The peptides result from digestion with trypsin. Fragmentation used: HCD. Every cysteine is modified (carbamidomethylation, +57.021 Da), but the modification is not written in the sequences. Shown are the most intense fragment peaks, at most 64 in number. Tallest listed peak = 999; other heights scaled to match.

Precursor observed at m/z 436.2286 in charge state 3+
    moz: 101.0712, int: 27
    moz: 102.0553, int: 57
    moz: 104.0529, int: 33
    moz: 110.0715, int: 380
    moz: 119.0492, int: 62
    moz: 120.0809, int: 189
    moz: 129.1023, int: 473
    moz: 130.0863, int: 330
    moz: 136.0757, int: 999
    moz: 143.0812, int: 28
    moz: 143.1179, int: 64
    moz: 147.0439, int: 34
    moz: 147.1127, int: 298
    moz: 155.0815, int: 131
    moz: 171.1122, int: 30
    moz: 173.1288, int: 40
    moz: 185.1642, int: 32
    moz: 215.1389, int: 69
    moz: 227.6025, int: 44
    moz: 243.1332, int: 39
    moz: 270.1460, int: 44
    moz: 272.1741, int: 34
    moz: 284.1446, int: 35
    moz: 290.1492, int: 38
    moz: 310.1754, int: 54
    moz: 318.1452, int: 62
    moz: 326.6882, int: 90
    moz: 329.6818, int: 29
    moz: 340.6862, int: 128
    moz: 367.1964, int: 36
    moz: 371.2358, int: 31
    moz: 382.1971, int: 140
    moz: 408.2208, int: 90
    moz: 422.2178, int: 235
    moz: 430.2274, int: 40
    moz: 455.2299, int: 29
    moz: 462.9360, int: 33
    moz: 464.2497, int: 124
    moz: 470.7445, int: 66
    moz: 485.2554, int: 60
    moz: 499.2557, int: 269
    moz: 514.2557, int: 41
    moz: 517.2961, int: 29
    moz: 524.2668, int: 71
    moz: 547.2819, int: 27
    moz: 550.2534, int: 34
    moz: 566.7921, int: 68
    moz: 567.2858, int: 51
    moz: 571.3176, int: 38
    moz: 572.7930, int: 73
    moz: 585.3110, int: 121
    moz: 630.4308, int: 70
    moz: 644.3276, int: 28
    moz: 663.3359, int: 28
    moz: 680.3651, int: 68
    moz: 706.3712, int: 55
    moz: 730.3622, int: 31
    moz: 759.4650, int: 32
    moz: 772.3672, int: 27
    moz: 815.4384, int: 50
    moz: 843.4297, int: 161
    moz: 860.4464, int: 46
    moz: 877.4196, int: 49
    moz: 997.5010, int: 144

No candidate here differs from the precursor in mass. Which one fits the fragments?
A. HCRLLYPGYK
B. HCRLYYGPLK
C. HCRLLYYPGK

(A)
Series b and y, matched ions: 15 for A, 5 for B and 10 for C.

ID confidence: 99%
Explained peaks:
immonium H: 110.0715
y1-H2O: 129.1023
y1-NH3: 130.0863
immonium Y: 136.0757
y1: 147.1127
internal PG: 155.0815
b3²⁺: 227.6025
b4²⁺: 284.1446
y2: 310.1754
internal YPG: 318.1452
b5²⁺: 340.6862
y3: 367.1964
b6²⁺: 422.2178
precursor-H2O³⁺: 430.2274
y4: 464.2497
b7²⁺: 470.7445
b8²⁺: 499.2557
b4-NH3: 550.2534
b4: 567.2858
y9²⁺: 585.3110
b5-NH3: 663.3359
b5: 680.3651
a6: 815.4384
b6: 843.4297
b8: 997.5010